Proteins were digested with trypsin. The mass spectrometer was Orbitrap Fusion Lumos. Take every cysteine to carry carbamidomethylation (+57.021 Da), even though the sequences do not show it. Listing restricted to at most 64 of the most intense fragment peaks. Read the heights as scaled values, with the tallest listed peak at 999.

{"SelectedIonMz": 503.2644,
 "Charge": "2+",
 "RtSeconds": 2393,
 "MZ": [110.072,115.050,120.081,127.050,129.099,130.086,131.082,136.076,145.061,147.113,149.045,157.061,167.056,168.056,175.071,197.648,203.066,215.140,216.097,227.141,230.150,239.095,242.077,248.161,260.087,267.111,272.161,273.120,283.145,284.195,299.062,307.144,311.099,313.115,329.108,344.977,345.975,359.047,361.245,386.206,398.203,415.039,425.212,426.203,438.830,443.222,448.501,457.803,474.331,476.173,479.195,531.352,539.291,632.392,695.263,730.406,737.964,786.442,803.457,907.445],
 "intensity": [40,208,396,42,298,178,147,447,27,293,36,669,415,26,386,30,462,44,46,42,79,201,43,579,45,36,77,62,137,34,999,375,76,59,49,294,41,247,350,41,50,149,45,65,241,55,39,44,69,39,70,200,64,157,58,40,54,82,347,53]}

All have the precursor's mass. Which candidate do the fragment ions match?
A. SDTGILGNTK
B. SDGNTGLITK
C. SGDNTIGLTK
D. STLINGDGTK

Choice B, SDGNTGLITK.

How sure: confident, 99%
Peaks accounted for: 130.086 is y1-NH3 | 147.113 is y1 | 175.071 is a2 | 203.066 is b2 | 230.150 is y2-H2O | 242.077 is b3-H2O | 248.161 is y2 | 260.087 is b3 | 272.161 is int TGL | 273.120 is int GNT | 284.195 is int GLI | 361.245 is y3 | 386.206 is int NTGL | 474.331 is y4 | 531.352 is y5 | 632.392 is y6 | 786.442 is y8-NH3 | 803.457 is y8